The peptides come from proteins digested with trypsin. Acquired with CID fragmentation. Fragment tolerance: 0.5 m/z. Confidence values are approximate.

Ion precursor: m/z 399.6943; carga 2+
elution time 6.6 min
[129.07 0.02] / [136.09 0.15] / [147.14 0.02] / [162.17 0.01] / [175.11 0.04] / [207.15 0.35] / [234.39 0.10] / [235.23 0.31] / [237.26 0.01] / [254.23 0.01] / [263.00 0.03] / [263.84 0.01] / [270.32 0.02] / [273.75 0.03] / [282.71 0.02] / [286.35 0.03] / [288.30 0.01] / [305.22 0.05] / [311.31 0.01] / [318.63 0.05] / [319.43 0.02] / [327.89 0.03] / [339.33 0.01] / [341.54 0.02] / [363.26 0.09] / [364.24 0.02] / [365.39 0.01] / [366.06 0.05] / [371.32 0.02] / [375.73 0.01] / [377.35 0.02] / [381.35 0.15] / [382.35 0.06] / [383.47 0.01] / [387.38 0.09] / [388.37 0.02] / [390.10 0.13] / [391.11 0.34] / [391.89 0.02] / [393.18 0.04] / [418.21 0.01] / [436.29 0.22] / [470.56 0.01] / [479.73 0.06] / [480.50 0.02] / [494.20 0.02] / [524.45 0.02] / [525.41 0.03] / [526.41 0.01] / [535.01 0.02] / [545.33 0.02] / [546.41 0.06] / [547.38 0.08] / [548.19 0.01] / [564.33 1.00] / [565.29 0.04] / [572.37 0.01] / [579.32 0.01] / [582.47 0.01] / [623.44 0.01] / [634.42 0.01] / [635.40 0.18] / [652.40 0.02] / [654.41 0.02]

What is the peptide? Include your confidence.
YAQMASK
Match confidence: near certain, 99%
Runners-up: none close

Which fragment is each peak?
ion	m/z
y5	564.33
a2	207.15
precursor-H2O(2+)	391.11
b2	235.23
y4	436.29
y6	635.40
y2	234.39
b3	363.26
y5-H2O	546.41
y3	305.22
b5	565.29
b4	494.20
y1-H2O	129.07
b3 13C	364.24